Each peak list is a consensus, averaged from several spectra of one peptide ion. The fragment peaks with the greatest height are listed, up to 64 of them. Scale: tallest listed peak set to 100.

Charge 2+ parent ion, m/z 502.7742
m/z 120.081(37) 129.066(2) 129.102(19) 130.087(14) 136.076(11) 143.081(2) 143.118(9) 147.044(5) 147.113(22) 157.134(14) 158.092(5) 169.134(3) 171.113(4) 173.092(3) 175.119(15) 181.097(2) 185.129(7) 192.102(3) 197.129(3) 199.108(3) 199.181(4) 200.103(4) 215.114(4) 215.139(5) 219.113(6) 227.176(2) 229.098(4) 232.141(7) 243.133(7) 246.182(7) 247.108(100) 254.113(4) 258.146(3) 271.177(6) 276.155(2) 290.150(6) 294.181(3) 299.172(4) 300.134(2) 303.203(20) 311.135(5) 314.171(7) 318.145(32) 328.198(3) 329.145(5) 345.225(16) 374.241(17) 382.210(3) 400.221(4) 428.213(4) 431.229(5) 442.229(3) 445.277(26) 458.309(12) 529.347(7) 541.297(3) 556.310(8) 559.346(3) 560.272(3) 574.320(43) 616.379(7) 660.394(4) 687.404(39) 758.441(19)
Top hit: [Formyl]-FAALEAAGVK 0.99
Chemical formula: C46H73N11O14
Monoisotopic mass: 1003.5338 Da
Intensity explained: 74%
Backbone bonds with an ion: 8 of 9
Fragment ions:
- 147.11: y1
- 246.18: y2
- 303.20: y3
- 374.24: y4
- 445.28: y5
- 574.32: y6
- 687.40: y7
- 758.44: y8
- 247.11: b2
- 318.15: b3
- 431.23: b4
- 560.27: b5
- 129.10: y1-H2O
- 130.09: y1-NH3
- 556.31: y6-H2O
- 229.10: b2-H2O
- 300.13: b3-H2O
- 219.11: a2
- 290.15: a3
- 129.07: int AG
- 143.08: int AA
- 157.13: int AL-CO
- 185.13: int AL
- 200.10: int AAG
- 215.14: int LE-CO
- 243.13: int LE
- 299.17: int AAGV
- 314.17: int ALE
- 329.15: int EAAG
- 120.08: imm(F)

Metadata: Species of origin: Escherichia coli. Fragmentation method: HCD.